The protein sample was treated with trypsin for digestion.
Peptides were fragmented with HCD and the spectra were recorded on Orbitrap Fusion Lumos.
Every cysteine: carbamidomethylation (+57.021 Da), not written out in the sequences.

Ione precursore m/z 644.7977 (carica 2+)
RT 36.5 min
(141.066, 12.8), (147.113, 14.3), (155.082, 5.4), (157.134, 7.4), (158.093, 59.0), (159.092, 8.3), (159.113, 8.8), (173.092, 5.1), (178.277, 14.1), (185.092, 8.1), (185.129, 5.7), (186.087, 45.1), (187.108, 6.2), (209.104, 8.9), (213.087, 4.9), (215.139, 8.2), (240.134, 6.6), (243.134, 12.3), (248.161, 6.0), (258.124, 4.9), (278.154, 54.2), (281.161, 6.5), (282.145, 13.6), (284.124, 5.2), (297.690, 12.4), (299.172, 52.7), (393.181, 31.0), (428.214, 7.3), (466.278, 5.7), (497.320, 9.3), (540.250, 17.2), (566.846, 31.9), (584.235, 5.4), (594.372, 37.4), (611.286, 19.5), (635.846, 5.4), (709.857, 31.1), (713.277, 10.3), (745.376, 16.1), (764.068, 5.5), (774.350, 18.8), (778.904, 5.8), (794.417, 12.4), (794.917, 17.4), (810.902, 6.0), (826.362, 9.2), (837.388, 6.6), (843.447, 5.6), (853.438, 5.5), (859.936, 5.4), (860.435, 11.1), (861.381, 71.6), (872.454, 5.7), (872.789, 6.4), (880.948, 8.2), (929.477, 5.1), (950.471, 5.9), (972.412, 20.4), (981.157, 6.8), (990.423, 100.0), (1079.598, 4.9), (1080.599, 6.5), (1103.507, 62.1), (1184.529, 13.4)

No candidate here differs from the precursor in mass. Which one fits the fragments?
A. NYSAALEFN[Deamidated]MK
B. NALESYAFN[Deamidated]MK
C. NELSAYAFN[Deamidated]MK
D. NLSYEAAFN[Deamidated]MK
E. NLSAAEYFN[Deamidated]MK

B, i.e. NALESYAFN[Deamidated]MK. Matched b and y ion counts: 4 for A, 12 for B, 6 for C, 5 for D and 4 for E.

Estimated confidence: 99%
Peak identities: 990.423 y_8; 861.381 y_7; 1103.507 y_9; 158.093 a_2; 278.154 y_2; 299.172 b_3; 186.087 b_2; 393.181 y_3; 972.412 y_8-18; 611.286 y_5; 774.350 y_6; 540.250 y_4; 147.113 y_1; 282.145 b_3-17; 243.134 int LE; 215.139 int LE-28; 157.134 int AL-28; 428.214 b_4; 281.161 b_3-18; 185.129 int AL